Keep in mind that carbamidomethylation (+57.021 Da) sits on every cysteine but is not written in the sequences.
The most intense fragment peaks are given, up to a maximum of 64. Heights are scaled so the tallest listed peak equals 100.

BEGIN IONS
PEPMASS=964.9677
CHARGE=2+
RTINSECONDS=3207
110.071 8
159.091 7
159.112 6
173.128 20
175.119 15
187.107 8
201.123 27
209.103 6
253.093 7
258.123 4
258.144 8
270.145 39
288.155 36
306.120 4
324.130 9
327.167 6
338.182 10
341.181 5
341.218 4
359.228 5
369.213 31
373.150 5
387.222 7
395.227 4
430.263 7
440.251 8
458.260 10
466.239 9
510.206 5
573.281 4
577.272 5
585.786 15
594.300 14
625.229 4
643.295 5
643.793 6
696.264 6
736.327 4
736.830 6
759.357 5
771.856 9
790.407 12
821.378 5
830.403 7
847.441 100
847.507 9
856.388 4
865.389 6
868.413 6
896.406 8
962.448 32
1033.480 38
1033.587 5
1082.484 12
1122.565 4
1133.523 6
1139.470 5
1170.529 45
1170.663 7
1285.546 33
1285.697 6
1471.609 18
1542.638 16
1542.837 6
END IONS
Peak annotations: 175.12 = y1+ +R | 338.18 = y2+ +Y | 466.24 = y3+ +Q | 594.30 = y4+ +Q | 790.41 = y6+ +PV | 847.44 = y7+ +G | 585.79 = y10++ +HAD | 643.30 = y11++ +D | 736.33 = y12++ +W | 771.86 = y13++ +A | 821.38 = y14++ +V | 201.12 = b2+ +SL | 288.16 = b3+ +S | 387.22 = b4+ +V | 458.26 = b5+ +A | 759.36 = b7+ +WD | 1082.48 = b10+ +HAD | 577.27 = y4-NH3+ | 830.40 = y7-NH3+ | 856.39 = y15-NH3++ | 270.15 = b3-H2O+ | 369.21 = b4-H2O+ | 440.25 = b5-H2O+ | 173.13 = a2+ | 359.23 = a4+ | 430.26 = a5+ | 159.11 = internal SV-CO | 187.11 = internal SV | 209.10 = internal HA | 253.09 = internal DH | 258.12 = internal AW | 258.14 = internal SVA | 324.13 = internal DHA | 373.15 = internal AWD | 510.21 = internal AWDH | 110.07 = immonium H | 159.09 = immonium W | 643.79 = y11++ isotope | 736.83 = y12++ isotope
ID: SLSVAWDHADGPVQQYR
Match probability: 99%
Modifications: none
Monoisotopic mass: 1927.9177 Da
Cleavages seen: 12 of 16
Protein: Collagen alpha-1(XII) chain (COL12A1, Q99715)
Observed mass: 1927.921 Da
Order not shown by the fragments: S1-L2, H8-D10, P12-V13

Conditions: The biological source of the sample is Homo sapiens. Sample details: clinical group: histologically normal; time: adult; material: ovary; extract: basic reversed-phase peptide fractionation; method: basic reversed-phase fractionation, LTQ Orbitrap Elite; fraction: 11. Fragmentation technique: HCD.